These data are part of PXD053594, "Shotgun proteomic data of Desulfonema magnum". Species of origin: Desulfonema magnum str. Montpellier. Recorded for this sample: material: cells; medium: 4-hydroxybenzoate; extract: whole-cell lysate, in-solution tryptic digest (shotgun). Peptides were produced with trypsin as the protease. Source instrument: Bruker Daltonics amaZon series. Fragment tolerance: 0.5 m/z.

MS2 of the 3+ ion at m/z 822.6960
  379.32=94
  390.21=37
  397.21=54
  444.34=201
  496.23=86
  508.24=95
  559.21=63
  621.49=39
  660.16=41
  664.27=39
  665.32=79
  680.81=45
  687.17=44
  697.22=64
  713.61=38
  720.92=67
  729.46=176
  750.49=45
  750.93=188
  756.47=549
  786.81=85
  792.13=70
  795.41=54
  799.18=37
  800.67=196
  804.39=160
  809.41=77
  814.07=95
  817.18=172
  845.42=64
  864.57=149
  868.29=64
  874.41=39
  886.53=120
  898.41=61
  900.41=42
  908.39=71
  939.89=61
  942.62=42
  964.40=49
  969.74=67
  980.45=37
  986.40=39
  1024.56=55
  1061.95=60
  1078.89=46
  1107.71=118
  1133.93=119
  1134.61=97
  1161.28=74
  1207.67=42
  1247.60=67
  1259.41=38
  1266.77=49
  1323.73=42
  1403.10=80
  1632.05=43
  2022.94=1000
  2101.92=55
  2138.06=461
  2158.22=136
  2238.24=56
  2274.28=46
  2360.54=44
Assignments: 2022.94 y16, 756.47 y18 3+, 2138.06 y17, 444.34 b4, 817.18 precursor-H2O 3+, 1133.93 y18 2+, 496.23 y3, 908.39 y6, 697.22 y11 2+, 397.21 y5 2+, 1078.89 b18 2+, 1207.67 y9, 621.49 b11-H2O 2+
Ranking:
  SIKDPQAFWGEVAEDC(+57.02)HWYK - 90%
Monoisotopic mass: 2465.1110 Da | Error: -18.2 ppm | Matched intensity: 44% | Organism: Desulfonema magnum | Stretches of unproven order: S1-I2, P5-W9, G10-E11, V12-E14, C16-H17, Y19-K20